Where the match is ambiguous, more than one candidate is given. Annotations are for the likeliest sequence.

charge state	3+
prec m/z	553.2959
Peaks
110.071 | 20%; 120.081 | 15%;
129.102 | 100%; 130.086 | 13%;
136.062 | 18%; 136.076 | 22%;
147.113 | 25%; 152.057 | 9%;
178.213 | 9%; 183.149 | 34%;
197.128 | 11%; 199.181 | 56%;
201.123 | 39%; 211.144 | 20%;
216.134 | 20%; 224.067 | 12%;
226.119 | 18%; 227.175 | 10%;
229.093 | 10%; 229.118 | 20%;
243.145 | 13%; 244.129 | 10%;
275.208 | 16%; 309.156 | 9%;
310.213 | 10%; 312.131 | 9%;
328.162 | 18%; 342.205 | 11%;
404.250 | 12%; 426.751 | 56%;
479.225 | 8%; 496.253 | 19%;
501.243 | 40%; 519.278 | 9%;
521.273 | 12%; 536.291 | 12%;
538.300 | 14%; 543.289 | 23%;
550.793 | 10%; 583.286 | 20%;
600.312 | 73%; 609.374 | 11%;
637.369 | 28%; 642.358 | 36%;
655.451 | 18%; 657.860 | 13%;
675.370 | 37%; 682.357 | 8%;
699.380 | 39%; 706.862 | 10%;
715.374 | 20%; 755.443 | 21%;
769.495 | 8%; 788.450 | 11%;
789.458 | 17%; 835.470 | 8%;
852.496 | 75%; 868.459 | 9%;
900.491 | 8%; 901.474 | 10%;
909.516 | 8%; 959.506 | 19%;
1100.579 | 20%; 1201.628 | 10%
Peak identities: no assignments
Peptide: unidentified
Observed mass: 1656.866 Da

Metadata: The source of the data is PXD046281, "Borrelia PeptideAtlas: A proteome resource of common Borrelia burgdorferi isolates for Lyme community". Sample organism: Borreliella burgdorferi. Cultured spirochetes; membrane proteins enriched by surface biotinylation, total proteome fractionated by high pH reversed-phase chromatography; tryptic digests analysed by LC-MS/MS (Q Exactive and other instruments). The sample: run type: fraction series; strain: B31-5A4; extract: total proteome, high pH reversed-phase fractionation; fraction: fraction 3.